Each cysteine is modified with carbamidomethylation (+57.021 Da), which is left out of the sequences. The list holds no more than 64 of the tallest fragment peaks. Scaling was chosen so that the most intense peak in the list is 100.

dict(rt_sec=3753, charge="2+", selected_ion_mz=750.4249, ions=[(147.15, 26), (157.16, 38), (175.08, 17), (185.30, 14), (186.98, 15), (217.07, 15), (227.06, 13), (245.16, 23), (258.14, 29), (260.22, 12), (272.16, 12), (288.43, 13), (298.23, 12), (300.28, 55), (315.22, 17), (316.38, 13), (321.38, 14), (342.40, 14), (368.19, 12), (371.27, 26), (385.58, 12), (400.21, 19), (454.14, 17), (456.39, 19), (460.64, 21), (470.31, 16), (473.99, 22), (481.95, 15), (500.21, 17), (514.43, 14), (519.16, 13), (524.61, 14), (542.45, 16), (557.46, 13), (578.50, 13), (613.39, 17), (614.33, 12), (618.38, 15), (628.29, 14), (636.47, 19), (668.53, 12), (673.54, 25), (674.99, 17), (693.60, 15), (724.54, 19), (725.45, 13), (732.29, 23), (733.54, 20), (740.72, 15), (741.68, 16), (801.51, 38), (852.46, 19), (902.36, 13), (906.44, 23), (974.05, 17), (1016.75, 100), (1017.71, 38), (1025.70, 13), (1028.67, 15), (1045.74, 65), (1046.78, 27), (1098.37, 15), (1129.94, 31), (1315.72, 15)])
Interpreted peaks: 147.15 (y1 +K); 260.22 (y2 +I); 460.64 (y4 +TV); 673.54 (y6 +NV); 801.51 (y7 +Q); 1016.75 (y9 +SQ); 1129.94 (y10 +L); 1315.72 (y12 +DA); 185.30 (b2 +LA); 300.28 (b3 +D); 371.27 (b4 +A); 342.40 (y3-17); 542.45 (y5-17); 157.16 (a2); 272.16 (a3); 741.68 (precursor-18^2+); 1017.71 (y9 iso1)
Proposed sequence: LADALSQQNVTVIK [confident, 99%]
Calculated monoisotopic mass: 1498.8355 Da | Error: -0.2 ppm | Matched intensity: 38% | Bonds covered: 9 of 13 | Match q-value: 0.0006

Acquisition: The digest was prepared with trypsin. Fragment ions were generated by HCD. Fragments were measured at unit resolution, so match them within 0.5 m/z.